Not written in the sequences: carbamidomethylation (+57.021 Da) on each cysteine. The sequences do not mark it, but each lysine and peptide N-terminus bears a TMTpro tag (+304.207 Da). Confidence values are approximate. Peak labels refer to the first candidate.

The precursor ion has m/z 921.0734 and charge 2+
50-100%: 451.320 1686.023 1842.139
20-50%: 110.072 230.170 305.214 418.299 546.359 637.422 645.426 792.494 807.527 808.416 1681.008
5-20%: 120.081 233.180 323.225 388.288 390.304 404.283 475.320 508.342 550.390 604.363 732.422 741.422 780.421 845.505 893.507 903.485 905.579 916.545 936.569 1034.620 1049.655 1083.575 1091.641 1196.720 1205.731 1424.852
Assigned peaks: 451.32 = y1; 550.39 = y2; 637.42 = y3; 807.53 = y5; 936.57 = y6; 1049.66 = y7; 1196.72 = y8; 418.30 = b1; 475.32 = b2; 546.36 = b3; 645.43 = b4; 792.49 = b5; 905.58 = b6; 1034.62 = b7; 1091.64 = b8; 390.30 = a1; 120.08 = imm F; 305.21 = whole tag
Sequence: LGAVFLEGISVK
Match confidence: almost certain, 99%
Precursor mass error: +0.2 ppm
Backbone bonds with an ion: 11 of 11
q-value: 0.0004
Source protein: mRNA-capping enzyme (RNGTT, A0A9F2QTQ9)
Position in protein: 232-243
Order not fixed by the main ion series: none

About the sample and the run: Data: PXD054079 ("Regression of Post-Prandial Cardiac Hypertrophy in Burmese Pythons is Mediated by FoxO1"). The origin of the sample is Python bivittatus. Conditions of this sample: material: heart ventricle tissue; mixed: pooled feeding timepoints (TMT multiplex). Digestion: trypsin. Analysis was carried out on Q Exactive HF-X. Fragment peaks have been charge-reduced to 1+ wherever their charge could be determined.